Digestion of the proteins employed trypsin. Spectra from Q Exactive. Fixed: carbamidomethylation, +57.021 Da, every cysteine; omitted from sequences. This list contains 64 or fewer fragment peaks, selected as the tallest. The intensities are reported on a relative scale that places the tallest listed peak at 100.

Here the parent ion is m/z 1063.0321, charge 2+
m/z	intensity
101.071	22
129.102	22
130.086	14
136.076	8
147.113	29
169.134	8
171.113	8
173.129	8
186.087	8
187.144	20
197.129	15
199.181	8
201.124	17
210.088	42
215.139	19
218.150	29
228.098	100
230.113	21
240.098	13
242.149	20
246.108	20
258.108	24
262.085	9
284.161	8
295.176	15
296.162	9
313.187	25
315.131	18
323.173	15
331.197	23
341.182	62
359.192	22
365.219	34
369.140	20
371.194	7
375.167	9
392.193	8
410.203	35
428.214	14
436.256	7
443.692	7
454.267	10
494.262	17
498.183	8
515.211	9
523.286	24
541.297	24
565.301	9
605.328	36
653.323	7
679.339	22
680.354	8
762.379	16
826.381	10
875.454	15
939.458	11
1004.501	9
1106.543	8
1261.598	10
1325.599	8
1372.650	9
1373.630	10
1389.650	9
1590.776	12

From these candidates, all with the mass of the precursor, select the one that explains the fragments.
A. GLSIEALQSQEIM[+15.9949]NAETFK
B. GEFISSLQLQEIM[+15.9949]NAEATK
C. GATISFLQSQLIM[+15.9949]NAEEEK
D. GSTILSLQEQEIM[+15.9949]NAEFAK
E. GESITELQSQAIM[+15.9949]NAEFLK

The peptide is GSTILSLQEQEIM[+15.9949]NAEFAK (D). Series b and y, matched ions: 2 for A, 1 for B, 2 for C, 11 for D and 1 for E.

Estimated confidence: high, 99%
Fragment assignments:
- 147.11: y(1)
- 218.15: y(2)
- 365.22: y(3)
- 494.26: y(4)
- 565.30: y(5)
- 679.34: y(6)
- 826.38: y(7)
- 939.46: y(8)
- 1325.60: y(11)
- 246.11: b(3)
- 359.19: b(4)
- 129.10: y(1)-H2O
- 130.09: y(1)-NH3
- 201.12: y(2)-NH3
- 762.38: y(7)-CH4SO
- 1004.50: y(9)-CH4SO
- 1261.60: y(11)-CH4SO
- 228.10: b(3)-H2O
- 341.18: b(4)-H2O
- 454.27: b(5)-H2O
- 541.30: b(6)-H2O
- 331.20: a(4)
- 315.13: int. NAE
- 371.19: int. LQE
- 375.17: int. IM[+15.9949]N
- 515.21: int. QEQE
- 101.07: Q immonium